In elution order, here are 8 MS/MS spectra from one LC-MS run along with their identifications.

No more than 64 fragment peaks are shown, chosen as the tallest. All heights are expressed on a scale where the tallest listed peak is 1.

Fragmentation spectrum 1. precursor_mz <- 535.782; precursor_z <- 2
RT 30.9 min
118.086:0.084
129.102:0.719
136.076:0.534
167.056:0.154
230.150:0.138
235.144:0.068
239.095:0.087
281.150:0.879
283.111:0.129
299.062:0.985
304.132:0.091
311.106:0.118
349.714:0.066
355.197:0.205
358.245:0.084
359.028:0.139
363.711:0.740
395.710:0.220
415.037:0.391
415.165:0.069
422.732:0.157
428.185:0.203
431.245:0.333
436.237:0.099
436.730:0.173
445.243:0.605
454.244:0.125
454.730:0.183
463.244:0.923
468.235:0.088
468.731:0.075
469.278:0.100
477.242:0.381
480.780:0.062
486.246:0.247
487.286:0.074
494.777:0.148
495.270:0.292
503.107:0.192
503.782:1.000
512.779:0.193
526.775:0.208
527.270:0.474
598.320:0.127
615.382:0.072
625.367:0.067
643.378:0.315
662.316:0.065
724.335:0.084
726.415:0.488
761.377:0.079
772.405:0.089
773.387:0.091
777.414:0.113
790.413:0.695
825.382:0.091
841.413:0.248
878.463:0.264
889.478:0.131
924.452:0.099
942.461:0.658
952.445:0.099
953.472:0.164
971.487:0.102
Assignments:
118.086	y1 +V
281.150	y2 +Y
428.185	y3 +M(+15.99)
841.413	y7
942.461	y8 +T
230.150	b2 +KT
358.245	b3 +K
487.286	b4 +E
643.378	b6 +GV
790.413	b7 +M(+15.99)
395.710	b7++
953.472	b8 +Y
477.242	b8++
777.414	y7-CH4SO
878.463	y8-CH4SO
924.452	y8-H2O
469.278	b4-H2O
235.144	b4-H2O++
625.367	b6-H2O
726.415	b7-CH4SO
772.405	b7-H2O
773.387	b7-NH3
889.478	b8-CH4SO
468.235	b8-H2O++
468.731	b8-NH3++
615.382	a6
503.782	parent-CH4SO++
526.775	parent-H2O++
527.270	parent-NH3++
304.132	int(GVM(+15.99))
136.076	imm(Y)
Sequences that fit:
1. KTKEGVM(+15.99)YV (confidence 99%)
Explained intensity: 50%; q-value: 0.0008; Source protein: Gamma-synuclein (SNCG, O76070)

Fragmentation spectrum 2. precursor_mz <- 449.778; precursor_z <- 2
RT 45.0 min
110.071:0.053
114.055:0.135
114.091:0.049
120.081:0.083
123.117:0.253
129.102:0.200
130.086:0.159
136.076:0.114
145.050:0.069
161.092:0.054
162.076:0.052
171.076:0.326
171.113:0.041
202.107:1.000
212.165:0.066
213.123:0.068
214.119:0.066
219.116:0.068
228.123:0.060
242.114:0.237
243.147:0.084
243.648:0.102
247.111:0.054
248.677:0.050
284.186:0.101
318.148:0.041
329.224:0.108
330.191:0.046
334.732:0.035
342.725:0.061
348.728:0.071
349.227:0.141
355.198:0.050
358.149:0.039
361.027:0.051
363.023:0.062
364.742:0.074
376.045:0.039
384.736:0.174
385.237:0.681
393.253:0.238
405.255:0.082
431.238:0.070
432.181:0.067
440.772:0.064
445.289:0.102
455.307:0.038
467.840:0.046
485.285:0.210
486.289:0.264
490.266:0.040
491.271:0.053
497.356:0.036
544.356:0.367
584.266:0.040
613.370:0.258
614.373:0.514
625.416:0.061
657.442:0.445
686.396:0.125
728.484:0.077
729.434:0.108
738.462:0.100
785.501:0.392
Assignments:
161.092	y2 +AA
445.289	y4 +RK
544.356	y5 +V
657.442	y6 +L
329.224	y6++
728.484	y7 +A
364.742	y7++
785.501	y8 +G
393.253	y8++
114.055	b1 +(+42.01)-A
171.076	b2 +G
242.114	b3 +A
355.198	b4 +L
738.462	b7 +VRK
405.255	b8++ +A
384.736	y8-NH3++
214.119	a3
440.772	parent-H2O++
455.307	int(VRKA)
497.356	int(LVRK)
Sequences that fit:
1. (+42.01)-AGALVRKAA (confidence 99%)
Explained intensity: 35%; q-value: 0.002; Source protein: Mitochondrial pyruvate carrier 1 (MPC1, Q9Y5U8)

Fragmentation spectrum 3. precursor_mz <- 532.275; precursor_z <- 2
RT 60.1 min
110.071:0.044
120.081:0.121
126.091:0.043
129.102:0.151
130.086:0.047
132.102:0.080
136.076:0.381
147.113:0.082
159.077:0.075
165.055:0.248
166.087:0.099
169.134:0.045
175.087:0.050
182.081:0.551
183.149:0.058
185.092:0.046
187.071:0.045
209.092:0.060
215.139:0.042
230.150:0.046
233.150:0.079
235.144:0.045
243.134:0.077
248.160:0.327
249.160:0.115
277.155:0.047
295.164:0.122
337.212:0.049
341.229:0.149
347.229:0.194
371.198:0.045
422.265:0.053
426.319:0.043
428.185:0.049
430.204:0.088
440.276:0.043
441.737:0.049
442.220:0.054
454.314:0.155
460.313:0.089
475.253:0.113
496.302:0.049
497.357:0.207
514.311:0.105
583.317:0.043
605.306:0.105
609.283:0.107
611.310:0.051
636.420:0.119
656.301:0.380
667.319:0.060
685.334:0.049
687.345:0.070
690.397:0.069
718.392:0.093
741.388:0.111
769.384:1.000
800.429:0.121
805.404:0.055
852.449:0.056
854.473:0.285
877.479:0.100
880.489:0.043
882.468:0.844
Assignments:
182.081	y1 +Y
295.164	y2 +L
877.479	y7
187.071	b2 +DA
430.204	b4 +SR
656.301	b6 +PE
769.384	b7 +L
882.468	b8 +L
441.737	b8++
277.155	y2-H2O
159.077	a2
741.388	a7
854.473	a8
215.139	int(EL-CO)
243.134	int(EL)
136.076	imm(Y)
Sequences that fit:
1. DASRPELLY (confidence 99%)
Explained intensity: 50%; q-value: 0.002; Source protein: Alpha-1,3-mannosyl-glycoprotein 2-beta-N-acetylglucosaminyltransferase (MGAT1, P26572)

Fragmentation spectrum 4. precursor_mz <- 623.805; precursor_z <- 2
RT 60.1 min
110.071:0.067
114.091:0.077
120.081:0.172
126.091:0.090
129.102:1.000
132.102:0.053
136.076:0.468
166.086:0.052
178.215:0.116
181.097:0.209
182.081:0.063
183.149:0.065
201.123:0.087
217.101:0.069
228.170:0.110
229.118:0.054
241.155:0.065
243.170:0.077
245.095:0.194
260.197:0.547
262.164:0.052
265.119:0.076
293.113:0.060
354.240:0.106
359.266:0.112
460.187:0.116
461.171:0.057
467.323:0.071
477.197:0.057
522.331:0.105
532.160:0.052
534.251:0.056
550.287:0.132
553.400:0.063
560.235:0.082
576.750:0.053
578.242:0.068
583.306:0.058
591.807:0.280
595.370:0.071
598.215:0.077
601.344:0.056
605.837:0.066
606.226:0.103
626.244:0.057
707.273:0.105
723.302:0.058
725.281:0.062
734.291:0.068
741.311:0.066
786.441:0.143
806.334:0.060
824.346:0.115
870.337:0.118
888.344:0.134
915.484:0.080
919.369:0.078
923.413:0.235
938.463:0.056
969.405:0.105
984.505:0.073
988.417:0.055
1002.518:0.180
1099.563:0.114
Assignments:
132.102	y1 +L
260.197	y2 +K
359.266	y3 +V
522.331	y4 +Y
786.441	y6 +YT
915.484	y7 +E
1002.518	y8 +S
1099.563	y9 +P
550.287	y9++
245.095	b2 +M(+15.99)P
461.171	b4 +SE
725.281	b6 +YT
888.344	b7 +Y
114.091	y1-H2O
243.170	y2-NH3
984.505	y8-H2O
181.097	b2-CH4SO
560.235	b5-CH4SO
606.226	b5-H2O
707.273	b6-H2O
824.346	b7-CH4SO
870.337	b7-H2O
923.413	b8-CH4SO
969.405	b8-H2O
217.101	a2
591.807	parent-CH4SO++
477.197	int(PSEY)
578.242	int(PSEYT)
741.311	int(PSEYTY)
136.076	imm(Y)
Sequences that fit:
1. M(+15.99)PSEYTYVKL (confidence 99%)
Explained intensity: 55%; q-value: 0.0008; Source protein: Lactosylceramide alpha-2,3-sialyltransferase (ST3GAL5, Q9UNP4)

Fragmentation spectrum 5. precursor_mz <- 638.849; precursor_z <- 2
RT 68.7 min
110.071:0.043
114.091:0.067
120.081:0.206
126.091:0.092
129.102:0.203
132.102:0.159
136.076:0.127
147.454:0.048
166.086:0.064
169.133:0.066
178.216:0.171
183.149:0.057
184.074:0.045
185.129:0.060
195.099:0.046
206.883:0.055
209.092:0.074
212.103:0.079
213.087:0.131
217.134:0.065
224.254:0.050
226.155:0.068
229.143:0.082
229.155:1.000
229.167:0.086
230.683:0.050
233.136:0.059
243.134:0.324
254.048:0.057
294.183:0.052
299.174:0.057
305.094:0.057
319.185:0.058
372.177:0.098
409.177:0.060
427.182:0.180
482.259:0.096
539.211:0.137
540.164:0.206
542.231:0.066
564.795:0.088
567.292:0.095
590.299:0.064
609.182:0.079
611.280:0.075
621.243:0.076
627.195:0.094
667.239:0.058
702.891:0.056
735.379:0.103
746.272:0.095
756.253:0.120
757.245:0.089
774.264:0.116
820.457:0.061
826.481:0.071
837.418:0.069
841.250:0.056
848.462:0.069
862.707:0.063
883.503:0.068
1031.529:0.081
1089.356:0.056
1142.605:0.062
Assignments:
132.102	y1 +L
229.155	y2 +P
185.129	b2 +IA
299.174	b4 +GG
567.292	b7 +PGN
735.379	b9 +PA
848.462	b10 +L
114.091	y1-H2O
212.103	int(GGP)
482.259	int(PALAE)
Sequences that fit:
1. IAGGPGNPALAEPL (confidence 99%)
Explained intensity: 27%; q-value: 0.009; Source protein: Carbamoyl-phosphate synthase [ammonia], mitochondrial (CPS1, P31327)

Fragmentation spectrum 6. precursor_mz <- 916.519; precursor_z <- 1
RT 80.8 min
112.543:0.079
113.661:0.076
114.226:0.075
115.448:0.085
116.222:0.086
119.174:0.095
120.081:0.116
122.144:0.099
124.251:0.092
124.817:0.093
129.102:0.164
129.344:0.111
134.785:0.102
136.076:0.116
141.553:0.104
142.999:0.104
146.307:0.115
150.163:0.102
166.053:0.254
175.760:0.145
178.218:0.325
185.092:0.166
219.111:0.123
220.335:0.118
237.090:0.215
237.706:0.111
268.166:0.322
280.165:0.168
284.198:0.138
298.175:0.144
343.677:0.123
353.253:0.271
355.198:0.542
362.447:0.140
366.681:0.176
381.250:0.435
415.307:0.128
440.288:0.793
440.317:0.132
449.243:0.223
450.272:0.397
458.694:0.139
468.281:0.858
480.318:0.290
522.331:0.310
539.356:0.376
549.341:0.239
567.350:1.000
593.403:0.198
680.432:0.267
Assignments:
166.053	y1 +M(+15.99)
237.090	y2 +A
449.243	y4 +VL
185.092	b2 +SP
298.175	b3 +L
355.198	b4 +G
468.281	b5 +L
567.350	b6 +V
680.432	b7 +L
450.272	b5-H2O
549.341	b6-H2O
440.288	a5
539.356	a6
268.166	int(PLG)
284.198	int(LGL)
381.250	int(PLGL)
480.318	int(PLGLV)
593.403	int(PLGLVL)
Sequences that fit:
1. SPLGLVLAM(+15.99) (confidence 99%)
Explained intensity: 62%; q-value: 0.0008; Source protein: Membrane-associated phosphatidylinositol transfer protein 3 (PITPNM3, Q9BZ71)

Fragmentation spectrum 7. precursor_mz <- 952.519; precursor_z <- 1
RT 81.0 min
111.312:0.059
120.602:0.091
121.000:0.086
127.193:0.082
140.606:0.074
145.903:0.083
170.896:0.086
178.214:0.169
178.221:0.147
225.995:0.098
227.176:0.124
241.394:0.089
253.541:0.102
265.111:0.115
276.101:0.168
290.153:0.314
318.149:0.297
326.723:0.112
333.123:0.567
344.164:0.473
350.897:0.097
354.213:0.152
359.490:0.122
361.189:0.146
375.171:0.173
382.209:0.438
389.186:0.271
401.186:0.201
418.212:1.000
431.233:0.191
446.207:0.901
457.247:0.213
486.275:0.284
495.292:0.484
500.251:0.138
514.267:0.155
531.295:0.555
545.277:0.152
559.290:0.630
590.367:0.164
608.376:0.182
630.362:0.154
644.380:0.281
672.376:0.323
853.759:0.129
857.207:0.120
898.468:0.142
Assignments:
276.101	b3 +GAM(+15.99)
333.123	b4 +G
446.207	b5 +I
559.290	b6 +I
672.376	b7 +L
382.209	b5-CH4SO
495.292	b6-CH4SO
608.376	b7-CH4SO
418.212	a5
531.295	a6
644.380	a7
318.149	int(M(+15.99)GI)
389.186	int(AM(+15.99)GI)
431.233	int(M(+15.99)GII)
Sequences that fit:
1. GAM(+15.99)GIILVY (confidence 95%)
Explained intensity: 56%; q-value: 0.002; Source protein: Ras-related protein Rab-13 (RAB13, P51153)

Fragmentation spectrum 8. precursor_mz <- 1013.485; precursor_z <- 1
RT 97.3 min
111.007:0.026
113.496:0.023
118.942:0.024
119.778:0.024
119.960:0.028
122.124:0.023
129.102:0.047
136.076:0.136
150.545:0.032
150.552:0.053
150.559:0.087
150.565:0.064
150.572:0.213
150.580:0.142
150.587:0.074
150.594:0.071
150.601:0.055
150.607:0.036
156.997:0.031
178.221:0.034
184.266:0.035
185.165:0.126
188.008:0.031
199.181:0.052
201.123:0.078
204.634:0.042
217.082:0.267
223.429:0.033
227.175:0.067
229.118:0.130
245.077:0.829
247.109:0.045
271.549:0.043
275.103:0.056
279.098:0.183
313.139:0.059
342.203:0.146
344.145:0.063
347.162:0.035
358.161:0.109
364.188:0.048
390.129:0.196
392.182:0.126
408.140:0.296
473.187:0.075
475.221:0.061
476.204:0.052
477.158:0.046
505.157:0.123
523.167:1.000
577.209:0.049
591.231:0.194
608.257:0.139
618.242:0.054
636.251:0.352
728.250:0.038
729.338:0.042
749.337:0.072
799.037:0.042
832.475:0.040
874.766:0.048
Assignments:
245.077	b2 +DE
408.140	b3 +Y
523.167	b4 +D
636.251	b5 +I
749.337	b6 +L
505.157	b4-H2O
618.242	b5-H2O
217.082	a2
608.257	a5
199.181	int(IL-CO)
201.123	int(DI-CO)
227.175	int(IL)
229.118	int(DI)
279.098	int(YD)
342.203	int(DIL)
392.182	int(YDI)
136.076	imm(Y)
Sequences that fit:
1. DEYDILVF (confidence 98%)
Explained intensity: 60%; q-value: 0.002; Source protein: Dedicator of cytokinesis protein 2 (DOCK2, Q92608)

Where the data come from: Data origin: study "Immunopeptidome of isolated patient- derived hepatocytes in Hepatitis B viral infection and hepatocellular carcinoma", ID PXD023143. Sample origin: Homo sapiens. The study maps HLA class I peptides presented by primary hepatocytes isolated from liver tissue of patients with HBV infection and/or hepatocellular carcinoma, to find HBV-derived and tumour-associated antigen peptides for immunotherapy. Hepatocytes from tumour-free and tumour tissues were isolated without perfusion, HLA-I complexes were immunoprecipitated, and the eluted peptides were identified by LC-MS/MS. HLA-I immunoprecipitation from isolated hepatocytes; peptides eluted with 0.15% TFA, 10 kDa filtered, C18/HLB desalted; nanoLC (50 cm C18, 2 h gradient) on Orbitrap Fusion Lumos, positive mode, DDA with HCD fragmentation. The peptides under study were measured in the absence of a protease digestion step. MS instrument: Orbitrap Fusion Lumos | fragmentation: HCD.